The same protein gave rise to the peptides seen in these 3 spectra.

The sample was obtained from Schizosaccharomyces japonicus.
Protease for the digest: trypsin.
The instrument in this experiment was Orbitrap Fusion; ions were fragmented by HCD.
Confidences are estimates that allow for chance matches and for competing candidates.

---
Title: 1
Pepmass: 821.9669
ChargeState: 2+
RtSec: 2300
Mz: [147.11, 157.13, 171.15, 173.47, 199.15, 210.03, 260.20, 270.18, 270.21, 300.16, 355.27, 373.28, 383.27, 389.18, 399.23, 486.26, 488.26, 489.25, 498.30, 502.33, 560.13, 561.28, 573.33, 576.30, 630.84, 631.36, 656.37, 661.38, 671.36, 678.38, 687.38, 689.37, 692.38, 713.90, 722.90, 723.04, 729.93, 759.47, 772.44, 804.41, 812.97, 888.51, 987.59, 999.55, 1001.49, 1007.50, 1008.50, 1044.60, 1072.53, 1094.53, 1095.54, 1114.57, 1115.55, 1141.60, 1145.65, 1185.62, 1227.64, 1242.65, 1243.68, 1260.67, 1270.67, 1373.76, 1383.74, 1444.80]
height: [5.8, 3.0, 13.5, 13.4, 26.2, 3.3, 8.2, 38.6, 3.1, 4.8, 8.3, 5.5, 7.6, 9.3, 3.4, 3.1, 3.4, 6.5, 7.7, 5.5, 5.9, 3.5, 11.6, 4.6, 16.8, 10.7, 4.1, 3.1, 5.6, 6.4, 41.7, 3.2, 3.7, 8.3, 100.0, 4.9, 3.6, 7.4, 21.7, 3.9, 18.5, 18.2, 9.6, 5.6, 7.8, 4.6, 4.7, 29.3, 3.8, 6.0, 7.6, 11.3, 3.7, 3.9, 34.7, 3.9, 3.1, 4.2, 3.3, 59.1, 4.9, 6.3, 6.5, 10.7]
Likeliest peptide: VVAIDTGVEKEELLK (almost certain)
Annotated peaks:
- 147.11: y(1)
- 171.15: a(2)
- 199.15: b(2)
- 260.20: y(2)
- 270.18: b(3)
- 300.16: AID internal
- 355.27: y(3)-H2O
- 373.28: y(3)
- 383.27: b(4)
- 399.23: VAID internal
- 486.26: VEKE internal
- 498.30: b(5)
- 502.33: y(4)
- 573.33: y(10) 2+
- 630.84: y(11) 2+
- 656.37: b(7)
- 678.38: y(12)-H2O 2+
- 687.38: y(12) 2+
- 692.38: b(13) 2+
- 713.90: y(13)-H2O 2+
- 722.90: y(13) 2+
- 759.47: y(6)
- 772.44: y(14) 2+
- 812.97: p-H2O 2+
- 888.51: y(7)
- 987.59: y(8)
- 1044.60: y(9)
- 1145.65: y(10)
- 1260.67: y(11)
- 1270.67: b(12)
- 1373.76: y(12)
- 1383.74: b(13)
- 1444.80: y(13)

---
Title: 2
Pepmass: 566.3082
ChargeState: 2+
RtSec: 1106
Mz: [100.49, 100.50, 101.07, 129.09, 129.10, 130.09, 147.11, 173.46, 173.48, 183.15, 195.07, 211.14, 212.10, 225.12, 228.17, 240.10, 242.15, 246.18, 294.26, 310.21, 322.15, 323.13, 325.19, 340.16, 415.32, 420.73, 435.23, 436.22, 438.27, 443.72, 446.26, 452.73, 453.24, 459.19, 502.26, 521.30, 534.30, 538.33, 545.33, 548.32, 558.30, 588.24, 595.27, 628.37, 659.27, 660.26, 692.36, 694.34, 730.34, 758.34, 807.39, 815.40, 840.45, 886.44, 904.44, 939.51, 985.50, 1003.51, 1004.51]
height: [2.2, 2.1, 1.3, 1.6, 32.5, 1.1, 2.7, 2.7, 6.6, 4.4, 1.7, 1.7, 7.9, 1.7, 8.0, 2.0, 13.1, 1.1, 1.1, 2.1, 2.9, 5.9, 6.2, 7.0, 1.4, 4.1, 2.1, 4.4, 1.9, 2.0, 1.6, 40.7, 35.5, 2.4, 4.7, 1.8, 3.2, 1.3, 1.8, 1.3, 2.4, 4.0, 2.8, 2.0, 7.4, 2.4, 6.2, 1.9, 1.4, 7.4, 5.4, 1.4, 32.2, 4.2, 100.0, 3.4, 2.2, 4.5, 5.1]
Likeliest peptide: KVPDM[Oxidation]VEAVK (almost certain)
Annotated peaks:
- 129.10: y(1)-H2O
- 130.09: y(1)-NH3
- 147.11: y(1)
- 211.14: b(2)-NH3
- 228.17: b(2)
- 246.18: y(2)
- 420.73: y(8)-CH4SO 2+
- 443.72: b(8) 2+
- 446.26: y(4)
- 452.73: y(8) 2+
- 459.19: VPDM[Oxidation] internal
- 502.26: y(9) 2+
- 534.30: p-CH4SO 2+
- 545.33: y(5)
- 588.24: PDM[Oxidation]VE internal
- 628.37: y(6)-CH4SO
- 659.27: PDM[Oxidation]VEA internal
- 692.36: y(6)
- 807.39: y(7)
- 815.40: b(7)
- 840.45: y(8)-CH4SO
- 886.44: b(8)
- 904.44: y(8)
- 939.51: y(9)-CH4SO
- 985.50: b(9)
- 1003.51: y(9)
- 1004.51: y(9) M+1

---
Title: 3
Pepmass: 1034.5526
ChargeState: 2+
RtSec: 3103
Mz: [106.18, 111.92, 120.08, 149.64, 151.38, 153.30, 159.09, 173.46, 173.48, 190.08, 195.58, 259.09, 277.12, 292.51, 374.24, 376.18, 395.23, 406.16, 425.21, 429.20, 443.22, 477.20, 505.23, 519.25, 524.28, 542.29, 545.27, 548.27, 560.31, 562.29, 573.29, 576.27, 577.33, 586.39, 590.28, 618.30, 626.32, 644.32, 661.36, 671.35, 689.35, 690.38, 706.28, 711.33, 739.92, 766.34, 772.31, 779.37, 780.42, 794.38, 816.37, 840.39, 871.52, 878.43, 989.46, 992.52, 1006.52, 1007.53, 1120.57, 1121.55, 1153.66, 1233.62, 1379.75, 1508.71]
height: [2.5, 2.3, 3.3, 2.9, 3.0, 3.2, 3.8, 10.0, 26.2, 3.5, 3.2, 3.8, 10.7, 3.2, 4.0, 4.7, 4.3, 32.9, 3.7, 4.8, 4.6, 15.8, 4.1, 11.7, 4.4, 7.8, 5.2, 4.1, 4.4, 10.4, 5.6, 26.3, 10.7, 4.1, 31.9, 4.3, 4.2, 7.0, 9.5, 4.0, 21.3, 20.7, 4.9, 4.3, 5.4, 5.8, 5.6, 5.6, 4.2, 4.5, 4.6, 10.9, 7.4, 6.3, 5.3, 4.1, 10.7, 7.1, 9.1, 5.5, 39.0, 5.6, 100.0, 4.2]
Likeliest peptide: FEEIAVPEPGQGEVLVNIK (almost certain)
Annotated peaks:
- 120.08: imm(F)
- 259.09: EE internal
- 277.12: b(2)
- 374.24: y(3)
- 406.16: b(3)
- 443.22: EEIA internal
- 519.25: b(4)
- 562.29: a(5)
- 577.33: y(11) 2+
- 586.39: y(5)
- 590.28: b(5)
- 661.36: a(6)
- 671.35: b(6)-H2O
- 689.35: b(6)
- 690.38: y(13) 2+
- 739.92: y(14) 2+
- 871.52: y(8)
- 1153.66: y(11)
- 1379.75: y(13)

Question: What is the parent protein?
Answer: alcohol dehydrogenase (SJAG_01414, B6K422).

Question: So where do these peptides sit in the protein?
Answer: FEEIAVPEPGQGEVLVNIK (23-41), VVAIDTGVEKEELLK (200-214), KVPDMVEAVK (226-235).

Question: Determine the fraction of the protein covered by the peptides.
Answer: 13% of the protein: 44 of 350 residues.